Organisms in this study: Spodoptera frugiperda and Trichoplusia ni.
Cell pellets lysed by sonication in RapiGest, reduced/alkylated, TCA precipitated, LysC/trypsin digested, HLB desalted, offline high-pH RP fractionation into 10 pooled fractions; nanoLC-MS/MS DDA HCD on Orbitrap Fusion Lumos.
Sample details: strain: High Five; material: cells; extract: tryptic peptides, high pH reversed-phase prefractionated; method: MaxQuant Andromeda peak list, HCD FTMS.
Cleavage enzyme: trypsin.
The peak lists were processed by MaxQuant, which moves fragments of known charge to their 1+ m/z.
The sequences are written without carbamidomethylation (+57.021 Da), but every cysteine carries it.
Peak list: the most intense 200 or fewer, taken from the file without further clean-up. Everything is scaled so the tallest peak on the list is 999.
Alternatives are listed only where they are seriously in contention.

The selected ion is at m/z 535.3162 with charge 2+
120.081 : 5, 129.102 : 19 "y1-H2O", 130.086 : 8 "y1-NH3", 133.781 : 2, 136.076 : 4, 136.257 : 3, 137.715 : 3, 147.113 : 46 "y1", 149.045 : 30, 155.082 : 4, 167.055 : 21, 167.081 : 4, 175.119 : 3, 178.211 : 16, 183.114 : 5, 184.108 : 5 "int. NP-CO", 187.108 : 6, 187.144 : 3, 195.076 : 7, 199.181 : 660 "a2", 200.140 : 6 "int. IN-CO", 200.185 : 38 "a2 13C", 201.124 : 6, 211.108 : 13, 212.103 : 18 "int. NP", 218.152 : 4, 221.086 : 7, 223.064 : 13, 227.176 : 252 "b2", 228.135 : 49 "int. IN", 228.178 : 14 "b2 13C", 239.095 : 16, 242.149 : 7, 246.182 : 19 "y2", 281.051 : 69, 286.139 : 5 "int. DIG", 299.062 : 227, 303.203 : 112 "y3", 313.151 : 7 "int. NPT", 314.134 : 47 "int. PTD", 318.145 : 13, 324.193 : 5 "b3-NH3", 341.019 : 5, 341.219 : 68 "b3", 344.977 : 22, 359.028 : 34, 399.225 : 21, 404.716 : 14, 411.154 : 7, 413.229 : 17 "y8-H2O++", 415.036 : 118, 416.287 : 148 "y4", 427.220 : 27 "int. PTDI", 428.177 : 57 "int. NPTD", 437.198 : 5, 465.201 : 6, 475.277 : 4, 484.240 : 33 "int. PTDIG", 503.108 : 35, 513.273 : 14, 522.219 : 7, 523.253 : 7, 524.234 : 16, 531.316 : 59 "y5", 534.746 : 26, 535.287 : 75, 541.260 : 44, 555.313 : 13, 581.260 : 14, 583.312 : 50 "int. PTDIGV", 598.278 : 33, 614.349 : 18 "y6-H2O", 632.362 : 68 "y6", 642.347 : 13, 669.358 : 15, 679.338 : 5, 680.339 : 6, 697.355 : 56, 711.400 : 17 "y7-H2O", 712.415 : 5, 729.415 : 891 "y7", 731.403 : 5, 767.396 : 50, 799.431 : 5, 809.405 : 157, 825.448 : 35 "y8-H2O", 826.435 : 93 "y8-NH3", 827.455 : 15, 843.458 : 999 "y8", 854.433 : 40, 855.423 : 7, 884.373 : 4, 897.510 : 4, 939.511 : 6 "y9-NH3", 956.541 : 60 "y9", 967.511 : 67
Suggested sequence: LINPTDIGVK
Confidence in the match: 99%
Chemical formula: C48H84N12O15
Calculated monoisotopic mass: 1068.6179 Da
Precursor mass error: -0.1 ppm
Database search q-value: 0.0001
Observed mass: 1068.618 Da
Order taken from the database: none